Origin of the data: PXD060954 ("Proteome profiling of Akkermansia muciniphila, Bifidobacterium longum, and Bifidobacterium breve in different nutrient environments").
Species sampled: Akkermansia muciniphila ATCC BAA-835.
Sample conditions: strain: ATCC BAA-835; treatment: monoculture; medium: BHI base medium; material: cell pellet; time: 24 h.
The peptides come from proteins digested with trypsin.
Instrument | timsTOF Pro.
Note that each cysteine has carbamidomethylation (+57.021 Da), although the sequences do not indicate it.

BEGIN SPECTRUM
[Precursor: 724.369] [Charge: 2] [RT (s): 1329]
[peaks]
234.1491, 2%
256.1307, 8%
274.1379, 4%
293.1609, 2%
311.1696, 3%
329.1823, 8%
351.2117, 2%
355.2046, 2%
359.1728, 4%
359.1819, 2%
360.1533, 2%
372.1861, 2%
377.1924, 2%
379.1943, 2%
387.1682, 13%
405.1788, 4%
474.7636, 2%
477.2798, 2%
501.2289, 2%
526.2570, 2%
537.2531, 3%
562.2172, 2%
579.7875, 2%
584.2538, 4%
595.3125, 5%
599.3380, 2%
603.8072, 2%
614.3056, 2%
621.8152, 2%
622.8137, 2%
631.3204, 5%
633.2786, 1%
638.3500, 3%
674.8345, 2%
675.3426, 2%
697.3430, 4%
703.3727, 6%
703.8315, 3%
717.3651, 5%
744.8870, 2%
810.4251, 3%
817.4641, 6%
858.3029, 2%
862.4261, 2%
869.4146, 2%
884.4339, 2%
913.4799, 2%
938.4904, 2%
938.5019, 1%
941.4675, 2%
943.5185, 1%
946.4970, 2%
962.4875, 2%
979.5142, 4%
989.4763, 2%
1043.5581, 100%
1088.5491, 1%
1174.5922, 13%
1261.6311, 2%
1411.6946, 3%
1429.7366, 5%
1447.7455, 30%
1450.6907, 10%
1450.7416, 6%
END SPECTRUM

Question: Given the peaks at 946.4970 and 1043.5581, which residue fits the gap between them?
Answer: The gap comes to 97.0611. The residue that fits is proline (P), residue mass 97.0528.

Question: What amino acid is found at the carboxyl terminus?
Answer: Lysine [K].

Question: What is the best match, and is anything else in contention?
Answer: VSSMPELEDLLSK
Chance of being right: 0.99

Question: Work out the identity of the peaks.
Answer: 817.4641 (y7); 946.4970 (y8); 1043.5581 (y9); 1174.5922 (y10); 1261.6311 (y11); 631.3204 (y11++); 674.8345 (y12++); 274.1379 (b3); 405.1788 (b4); 622.8137 (y11-NH3++); 256.1307 (b3-H2O); 387.1682 (b4-H2O); 584.2538 (int PELED); 697.3430 (int PELEDL)

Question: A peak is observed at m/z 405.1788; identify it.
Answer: m/z 405.1788 is identified as b4, representing the first 4 residues (VSSM), charge 1+.

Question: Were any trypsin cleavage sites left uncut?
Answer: Missed sites: 0.

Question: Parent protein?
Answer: tRNA-dihydrouridine synthase (Amuc_1587, B2ULM0), residues 316 to 328.

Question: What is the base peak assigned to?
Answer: The m/z 1043.5581 peak is y9, meaning the last 9 residues (PELEDLLSK), charge 1+.